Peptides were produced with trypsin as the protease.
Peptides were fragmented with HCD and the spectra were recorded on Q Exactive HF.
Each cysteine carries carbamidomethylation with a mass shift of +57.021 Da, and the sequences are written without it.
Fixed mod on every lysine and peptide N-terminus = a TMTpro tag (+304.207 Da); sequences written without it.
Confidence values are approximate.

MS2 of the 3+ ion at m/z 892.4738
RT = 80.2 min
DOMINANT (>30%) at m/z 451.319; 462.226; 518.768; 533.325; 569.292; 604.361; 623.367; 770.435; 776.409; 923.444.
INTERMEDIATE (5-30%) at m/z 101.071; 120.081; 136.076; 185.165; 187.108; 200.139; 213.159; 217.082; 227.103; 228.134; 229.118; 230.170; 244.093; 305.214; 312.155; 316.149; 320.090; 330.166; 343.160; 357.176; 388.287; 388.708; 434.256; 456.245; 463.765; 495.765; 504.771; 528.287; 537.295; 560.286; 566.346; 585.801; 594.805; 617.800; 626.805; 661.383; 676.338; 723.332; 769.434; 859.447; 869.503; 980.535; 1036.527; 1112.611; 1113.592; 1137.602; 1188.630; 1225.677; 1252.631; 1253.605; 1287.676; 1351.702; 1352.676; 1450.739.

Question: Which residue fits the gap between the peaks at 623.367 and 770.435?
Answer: The distance between the peaks is 147.068, which fits the residue mass of phenylalanine (F), 147.068.

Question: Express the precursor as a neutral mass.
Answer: M = (m/z − 1.00728) × 3 = 2674.400 Da.

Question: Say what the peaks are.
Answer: 451.319 -> y1 +K, 566.346 -> y2 +D, 623.367 -> y3 +G, 770.435 -> y4 +F, 869.503 -> y5 +V, 1225.677 -> y8 +LDQ, 434.256 -> b1 +E, 533.325 -> b2 +V, 604.361 -> b3 +A, 661.383 -> b4 +G, 776.409 -> b5 +D, 923.444 -> b6 +M[Oxidation], 1036.527 -> b7 +I, 1450.739 -> b11, 980.535 -> y6-NH3, 859.447 -> b6-CH4SO, 1287.676 -> b10-CH4SO, 185.165 -> internal-VL-CO, 200.139 -> internal-QV-CO, 213.159 -> internal-VL, 217.082 -> internal-TD, 228.134 -> internal-QV, 229.118 -> internal-LD, 244.093 -> internal-DQ, 312.155 -> internal-ITD-H2O, 316.149 -> internal-TDV, 320.090 -> internal-GDM[Oxidation], 330.166 -> internal-ITD, 343.160 -> internal-DQV, 357.176 -> internal-LDQ, 456.245 -> internal-VLDQ, 101.071 -> immonium Q, 120.081 -> immonium F, 305.214 -> whole tag

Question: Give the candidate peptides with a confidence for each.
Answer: EVAGDM[Oxidation]ITDVVLDQVFGDK - 99%

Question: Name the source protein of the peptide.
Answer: (thale cress) hypothetical protein (AT9943_LOCUS16536, A0A7G2F559), residues 321 to 339; the same sequence is also encoded elsewhere (other genes: 4).